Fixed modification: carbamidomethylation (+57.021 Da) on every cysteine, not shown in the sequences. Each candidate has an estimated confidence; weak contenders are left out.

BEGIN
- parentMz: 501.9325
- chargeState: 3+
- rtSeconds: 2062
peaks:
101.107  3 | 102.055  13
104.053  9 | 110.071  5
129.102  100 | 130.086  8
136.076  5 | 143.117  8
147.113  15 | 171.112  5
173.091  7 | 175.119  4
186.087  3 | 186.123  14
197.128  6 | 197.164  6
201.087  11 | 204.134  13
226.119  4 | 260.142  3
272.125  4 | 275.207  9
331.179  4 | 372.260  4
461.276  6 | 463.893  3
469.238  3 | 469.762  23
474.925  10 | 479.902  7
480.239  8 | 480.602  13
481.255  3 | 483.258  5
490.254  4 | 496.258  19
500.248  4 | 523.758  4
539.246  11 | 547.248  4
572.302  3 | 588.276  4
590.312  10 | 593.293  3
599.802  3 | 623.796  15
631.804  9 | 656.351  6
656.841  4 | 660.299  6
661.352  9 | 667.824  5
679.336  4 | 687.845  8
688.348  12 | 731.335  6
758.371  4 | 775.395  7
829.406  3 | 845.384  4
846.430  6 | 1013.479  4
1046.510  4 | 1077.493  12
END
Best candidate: KIGKPTGNDM(+15.99)LEGK
How sure: 90%
Mods: oxidation on M10
Molecular formula: C63H110N18O22S
Error: -0.4 ppm
Bond coverage: 6 of 13
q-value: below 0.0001
Peak assignments:
147.113 y1
204.134 y2
593.293 y5
1077.493 y10
539.246 y10++
631.804 y12++
688.348 y13++
679.336 b13++
129.102 y1-H2O
130.086 y1-NH3
186.123 y2-H2O
758.371 y7-CH4SO
599.802 y12-CH4SO++
656.351 y13-CH4SO++
101.107 a1
480.602 prec-CH4SO+++
496.258 prec-NH3+++
102.055 imm. E
104.053 imm. M

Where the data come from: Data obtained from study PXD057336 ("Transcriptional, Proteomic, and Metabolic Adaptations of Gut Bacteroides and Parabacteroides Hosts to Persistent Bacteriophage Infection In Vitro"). Protein cleavage by trypsin. Peptides were fragmented with HCD and the spectra were recorded on Orbitrap Exploris 480.